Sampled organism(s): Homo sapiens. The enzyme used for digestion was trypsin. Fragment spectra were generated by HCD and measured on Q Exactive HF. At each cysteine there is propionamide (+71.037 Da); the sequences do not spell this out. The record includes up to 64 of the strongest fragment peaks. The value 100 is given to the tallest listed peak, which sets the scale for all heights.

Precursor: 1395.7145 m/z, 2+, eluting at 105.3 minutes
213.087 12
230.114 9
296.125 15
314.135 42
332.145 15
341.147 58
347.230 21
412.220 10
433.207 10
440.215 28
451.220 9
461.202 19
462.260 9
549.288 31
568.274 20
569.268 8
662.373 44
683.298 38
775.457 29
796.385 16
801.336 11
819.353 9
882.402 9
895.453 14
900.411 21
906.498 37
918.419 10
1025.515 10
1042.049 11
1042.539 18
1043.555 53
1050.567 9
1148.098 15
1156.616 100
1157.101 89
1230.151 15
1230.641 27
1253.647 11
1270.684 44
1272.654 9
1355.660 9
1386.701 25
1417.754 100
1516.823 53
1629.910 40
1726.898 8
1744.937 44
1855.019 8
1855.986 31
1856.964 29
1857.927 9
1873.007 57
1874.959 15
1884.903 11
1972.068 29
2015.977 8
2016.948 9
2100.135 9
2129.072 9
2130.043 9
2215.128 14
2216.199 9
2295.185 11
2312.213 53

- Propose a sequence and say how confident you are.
  ETTFPDQVQDLVFNLHMILSDTVK (0.99)

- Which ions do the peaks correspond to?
  213.087 → b2-H2O
314.135 → b3-H2O
332.145 → b3
341.147 → PDQ internal
347.230 → y3
440.215 → PDQV internal
461.202 → b4-H2O
462.260 → y4
549.288 → y5
568.274 → PDQVQ internal
662.373 → y6
683.298 → PDQVQD internal
775.457 → y7
801.336 → b7-H2O
819.353 → b7
900.411 → b8-H2O
906.498 → y8
918.419 → b8
1042.049 → y18-NH3++
1043.555 → y9
1050.567 → y18++
1148.098 → y20-NH3++
1156.616 → y20++
1230.151 → y21++
1253.647 → y11-NH3
1270.684 → y11
1355.660 → b12-H2O
1386.701 → prec-H2O++
1417.754 → y12
1516.823 → y13
1629.910 → y14
1726.898 → y15-H2O
1744.937 → y15
1855.986 → y16-NH3
1873.007 → y16
1884.903 → b16
1972.068 → y17
2015.977 → b17
2100.135 → y18
2129.072 → b18
2215.128 → y19
2295.185 → y20-NH3
2312.213 → y20